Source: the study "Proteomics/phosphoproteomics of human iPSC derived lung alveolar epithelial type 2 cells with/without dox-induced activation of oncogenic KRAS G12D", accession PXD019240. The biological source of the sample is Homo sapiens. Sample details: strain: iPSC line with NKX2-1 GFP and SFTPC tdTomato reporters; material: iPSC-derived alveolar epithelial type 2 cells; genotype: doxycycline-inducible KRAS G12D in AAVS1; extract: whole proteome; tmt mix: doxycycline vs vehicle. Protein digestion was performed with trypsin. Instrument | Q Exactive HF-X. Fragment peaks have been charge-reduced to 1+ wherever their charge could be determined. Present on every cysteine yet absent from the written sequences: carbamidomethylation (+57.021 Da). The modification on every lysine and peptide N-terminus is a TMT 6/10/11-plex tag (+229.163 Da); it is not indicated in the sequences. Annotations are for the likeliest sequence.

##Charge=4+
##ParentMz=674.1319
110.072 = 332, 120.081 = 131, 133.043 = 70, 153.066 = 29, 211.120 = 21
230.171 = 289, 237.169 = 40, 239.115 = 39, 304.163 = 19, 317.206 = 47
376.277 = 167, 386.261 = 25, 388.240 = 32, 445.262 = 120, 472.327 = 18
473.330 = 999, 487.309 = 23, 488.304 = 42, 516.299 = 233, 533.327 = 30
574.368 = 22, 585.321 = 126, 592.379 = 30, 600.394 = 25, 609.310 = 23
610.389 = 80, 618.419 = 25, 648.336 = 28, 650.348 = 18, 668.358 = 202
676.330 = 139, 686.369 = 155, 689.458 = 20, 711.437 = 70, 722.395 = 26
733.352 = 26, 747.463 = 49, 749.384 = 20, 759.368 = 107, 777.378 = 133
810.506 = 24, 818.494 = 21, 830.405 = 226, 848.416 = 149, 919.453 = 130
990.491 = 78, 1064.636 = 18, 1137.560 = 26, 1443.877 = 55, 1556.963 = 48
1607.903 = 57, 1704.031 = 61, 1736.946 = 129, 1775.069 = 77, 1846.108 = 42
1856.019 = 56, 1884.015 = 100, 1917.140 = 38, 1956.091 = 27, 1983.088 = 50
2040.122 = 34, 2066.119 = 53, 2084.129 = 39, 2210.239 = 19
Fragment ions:
110.072,H immonium
120.081,F immonium
133.043,C(cam) immonium
211.120,internal-TH-CO
230.171,intact tag
237.169,y2++
239.115,internal-TH
317.206,b1
376.277,y1
388.240,b2
445.262,b3
473.330,y2
487.309,internal-KE
488.304,a4
516.299,b4
592.379,y3-H2O
600.394,internal-LKE
610.389,y3
618.419,internal-FLK
648.336,a5
676.330,b5
689.458,internal-AFLK
711.437,y4
747.463,internal-FLKE
749.384,a6
759.368,b6-H2O
777.378,b6
810.506,y5
830.405,b7-H2O
848.416,b7
919.453,b8
990.491,b9
1137.560,b10
1443.877,y8
1556.963,y9
1607.903,b12
1704.031,y10
1736.946,b13
1775.069,y11
1846.108,y12
1856.019,a14
1884.015,b14
1917.140,y13
1983.088,b15
2066.119,b16-H2O
2084.129,b16
Matches:
1. SAGACTAAAFLKEFVTHPK: 99%
Modified residues: only the fixed ones
Molecular formula: C114[13C]12H200N27[15N]3O32S
Calculated mass: 2692.4979 Da
Precursor error: +0.2 ppm
Bond coverage: 18 of 18
From protein: Cytosol aminopeptidase (LAP3, P28838)
Protein positions: 458-476
Taxon: Homo sapiens
Neutral mass: 2692.498 Da
Stretches of unproven order: none